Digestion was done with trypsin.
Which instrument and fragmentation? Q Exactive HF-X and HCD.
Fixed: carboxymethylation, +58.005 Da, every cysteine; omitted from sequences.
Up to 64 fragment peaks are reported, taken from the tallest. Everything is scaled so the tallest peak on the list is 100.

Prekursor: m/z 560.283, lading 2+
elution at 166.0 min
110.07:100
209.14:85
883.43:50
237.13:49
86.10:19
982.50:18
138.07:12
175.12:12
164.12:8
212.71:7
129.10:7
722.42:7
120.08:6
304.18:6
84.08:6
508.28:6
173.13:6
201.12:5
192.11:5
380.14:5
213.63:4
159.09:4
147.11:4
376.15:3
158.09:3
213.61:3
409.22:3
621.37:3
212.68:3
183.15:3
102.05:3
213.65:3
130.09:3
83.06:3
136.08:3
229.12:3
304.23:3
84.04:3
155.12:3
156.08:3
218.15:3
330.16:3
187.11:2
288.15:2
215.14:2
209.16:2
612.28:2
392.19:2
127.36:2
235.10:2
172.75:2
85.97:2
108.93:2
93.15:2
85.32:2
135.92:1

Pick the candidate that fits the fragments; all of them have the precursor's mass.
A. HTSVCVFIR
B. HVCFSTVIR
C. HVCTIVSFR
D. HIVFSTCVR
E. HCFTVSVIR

Answer: C, HVCTIVSFR.

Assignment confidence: 99%
Labelled peaks:
  110.07 immonium H
  209.14 a2
  883.43 y7
  237.13 b2
  86.10 immonium L/I
  982.50 y8
  175.12 y1
  722.42 y6
  120.08 immonium F
  508.28 y4
  380.14 b3-H2O
  376.15 internal-CTI
  158.09 y1-NH3
  409.22 y3
  621.37 y5
  187.11 internal-VS
  215.14 internal-TI
  612.28 b5
  392.19 y3-NH3
  235.10 internal-SF